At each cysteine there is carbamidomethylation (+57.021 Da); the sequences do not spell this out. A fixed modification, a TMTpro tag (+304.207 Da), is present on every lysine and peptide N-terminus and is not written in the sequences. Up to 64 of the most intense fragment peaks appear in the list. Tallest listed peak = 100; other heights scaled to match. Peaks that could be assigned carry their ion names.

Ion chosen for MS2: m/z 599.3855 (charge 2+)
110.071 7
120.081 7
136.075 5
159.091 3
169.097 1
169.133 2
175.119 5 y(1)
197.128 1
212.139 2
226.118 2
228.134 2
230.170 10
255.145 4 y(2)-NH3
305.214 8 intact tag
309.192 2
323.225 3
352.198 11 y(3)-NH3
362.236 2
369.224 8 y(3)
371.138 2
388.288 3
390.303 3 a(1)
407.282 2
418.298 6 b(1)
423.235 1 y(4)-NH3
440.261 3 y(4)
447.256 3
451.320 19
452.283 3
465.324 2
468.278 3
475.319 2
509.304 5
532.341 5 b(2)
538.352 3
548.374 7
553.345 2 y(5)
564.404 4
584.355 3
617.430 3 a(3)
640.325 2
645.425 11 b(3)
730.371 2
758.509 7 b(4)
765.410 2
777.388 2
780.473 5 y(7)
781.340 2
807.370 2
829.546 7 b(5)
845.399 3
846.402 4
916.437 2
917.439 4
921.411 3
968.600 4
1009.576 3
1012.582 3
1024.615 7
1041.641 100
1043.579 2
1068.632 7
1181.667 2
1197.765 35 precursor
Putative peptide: INLIAPPR
Probability correct: 99%
Share of listed intensity explained: 32%
Cleavages seen: 6 of 7
From protein: Eukaryotic translation initiation factor 2 subunit 1 (Eif2s1, Q6ZWX6)
Protein positions: 227-234
Taxon: Mus musculus
Precursor neutral mass: 1196.756 Da
Order not fixed by the main ion series: none

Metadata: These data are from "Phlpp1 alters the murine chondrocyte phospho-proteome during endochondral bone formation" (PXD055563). Sample source (organism): Mus musculus. Experimental condition: material: chondrocytes; extract: total protein (unenriched); fraction: 06. The peptides come from proteins digested with trypsin. Spectrometer: Orbitrap Fusion Lumos.